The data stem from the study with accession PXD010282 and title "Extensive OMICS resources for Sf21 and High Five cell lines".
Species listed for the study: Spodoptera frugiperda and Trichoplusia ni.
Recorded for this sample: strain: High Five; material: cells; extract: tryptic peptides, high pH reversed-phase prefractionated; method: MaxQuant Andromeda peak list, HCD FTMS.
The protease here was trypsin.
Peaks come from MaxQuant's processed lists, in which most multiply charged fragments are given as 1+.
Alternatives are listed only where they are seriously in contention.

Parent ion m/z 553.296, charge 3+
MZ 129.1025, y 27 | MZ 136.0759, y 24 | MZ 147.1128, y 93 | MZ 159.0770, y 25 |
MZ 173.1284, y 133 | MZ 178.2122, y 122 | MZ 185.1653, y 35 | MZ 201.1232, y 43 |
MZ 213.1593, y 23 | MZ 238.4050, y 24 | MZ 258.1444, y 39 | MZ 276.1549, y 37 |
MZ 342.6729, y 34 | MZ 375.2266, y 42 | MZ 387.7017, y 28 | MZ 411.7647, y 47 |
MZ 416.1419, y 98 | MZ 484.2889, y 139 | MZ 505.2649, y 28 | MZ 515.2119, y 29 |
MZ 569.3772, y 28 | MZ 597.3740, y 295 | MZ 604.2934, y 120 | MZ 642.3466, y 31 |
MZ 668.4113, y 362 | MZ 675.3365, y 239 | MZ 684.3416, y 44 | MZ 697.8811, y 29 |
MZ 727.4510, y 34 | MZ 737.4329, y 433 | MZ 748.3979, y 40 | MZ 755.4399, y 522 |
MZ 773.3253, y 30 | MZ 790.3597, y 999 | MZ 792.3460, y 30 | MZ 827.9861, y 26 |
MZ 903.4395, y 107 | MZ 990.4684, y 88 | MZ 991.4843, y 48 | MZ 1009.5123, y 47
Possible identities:
1. LRDVLASIDANDVEK	secure, 99%
Calculated mass: 1656.8683 Da
Share of listed intensity explained: 86%
Cleavages seen: 10 of 14
Source protein: Uncharacterized protein LOC113495271 (LOC113495271, A0A7E5VN28)
Residues: 352-366
Organism: Trichoplusia ni
Neutral mass: 1656.866 Da
Residues the ladder does not order: L1-V4, N11-D12
Annotation: y(1) = 147.1128, y(2) = 276.1549, y(3) = 375.2266, y(5) = 604.2934, y(6) = 675.3365, y(7) = 790.3597, y(8) = 903.4395, y(9) = 990.4684, b(4) = 484.2889, b(5) = 597.3740, b(6) = 668.4113, b(7) = 755.4399, y(1)-H2O = 129.1025, y(2)-H2O = 258.1444, y(7)-NH3 = 773.3253, b(7)-H2O = 737.4329, a(5) = 569.3772, a(7) = 727.4510, int(AS) = 159.0770, int(SI-CO) = 173.1284, int(VL-CO) = 185.1653, int(SI) = 201.1232, int(VL) = 213.1593, int(DAND) = 416.1419